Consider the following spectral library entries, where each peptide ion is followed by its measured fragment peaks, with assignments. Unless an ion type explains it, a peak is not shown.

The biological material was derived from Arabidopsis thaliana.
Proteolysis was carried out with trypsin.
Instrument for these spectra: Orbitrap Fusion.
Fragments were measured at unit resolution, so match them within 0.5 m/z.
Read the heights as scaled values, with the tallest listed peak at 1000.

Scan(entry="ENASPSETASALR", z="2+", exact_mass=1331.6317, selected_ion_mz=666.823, mz=[175.2, 244.1, 297.1, 359.1, 466.6, 517.4, 602.4, 618.3, 747.5, 834.5, 835.4, 931.5, 932.5, 1018.5, 1089.5], relInt=[119, 108, 149, 165, 171, 126, 97, 98, 141, 253, 116, 1000, 478, 251, 101], ion=["y1", "b2", "b3-H2O", "y3", "y9^2", "y5", "y12^2", "y6", "y7", "y8", "y8 iso1", "y9", "y9 iso1", "y10", "y11"])
Posterior probability: 99%